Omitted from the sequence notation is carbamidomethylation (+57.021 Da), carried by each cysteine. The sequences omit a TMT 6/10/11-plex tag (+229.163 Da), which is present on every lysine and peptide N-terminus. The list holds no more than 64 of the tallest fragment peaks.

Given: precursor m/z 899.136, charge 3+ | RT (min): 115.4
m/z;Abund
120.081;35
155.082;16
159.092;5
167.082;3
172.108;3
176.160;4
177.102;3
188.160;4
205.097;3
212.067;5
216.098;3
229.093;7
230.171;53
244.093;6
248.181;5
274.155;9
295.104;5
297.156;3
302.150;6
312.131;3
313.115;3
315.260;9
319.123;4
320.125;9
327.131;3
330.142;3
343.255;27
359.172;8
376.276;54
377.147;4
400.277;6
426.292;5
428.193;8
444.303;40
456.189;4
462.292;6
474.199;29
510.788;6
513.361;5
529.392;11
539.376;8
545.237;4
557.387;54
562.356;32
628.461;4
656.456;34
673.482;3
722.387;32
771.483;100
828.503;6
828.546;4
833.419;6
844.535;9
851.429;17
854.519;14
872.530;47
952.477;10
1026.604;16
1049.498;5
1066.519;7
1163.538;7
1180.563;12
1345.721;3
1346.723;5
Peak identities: [(771.483, "b5"), (557.387, "b3"), (376.276, "y1"), (230.171, "cleaved tag"), (872.530, "b6"), (444.303, "b2"), (120.081, "Imm-F"), (656.456, "b4"), (562.356, "y2"), (722.387, "y3"), (474.199, "internal-PGFGD"), (343.255, "b1"), (851.429, "y4"), (155.082, "internal-PG"), (1026.604, "b8"), (854.519, "b6-18"), (1180.563, "y7"), (529.392, "a3"), (952.477, "y5"), (315.260, "a1"), (844.535, "a6"), (320.125, "internal-FGD"), (539.376, "b3-18"), (359.172, "internal-PGFG"), (229.093, "internal-NN"), (1066.519, "y6"), (1163.538, "y7-17"), (302.150, "internal-PGF"), (244.093, "internal-GDA"), (833.419, "y4-18"), (426.292, "b2-18"), (1049.498, "y6-17"), (159.092, "Imm-W"), (1346.723, "b11+i"), (628.461, "a4"), (377.147, "internal-GFGD"), (545.237, "internal-PGFGDA"), (205.097, "internal-GF"), (216.098, "internal-NT"), (1345.721, "b11"), (177.102, "internal-GF-28"), (330.142, "internal-NNT"), (312.131, "internal-NNT-18")]
Peptide: LTIVDTPGFGDAVNNTECWK
Assignment confidence: 99%
Explained intensity: 89%
Bond coverage: 15 of 19
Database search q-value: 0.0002
Source protein: Septin-4 (Septin4, P28661)
Taxon: Mus musculus
Neutral mass: 2694.386 Da

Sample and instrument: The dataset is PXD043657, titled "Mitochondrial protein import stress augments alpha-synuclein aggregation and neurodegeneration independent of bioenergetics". The sample was obtained from Mus musculus. Proteins were cut into peptides with trypsin. Acquisition instrument: Orbitrap Fusion Lumos.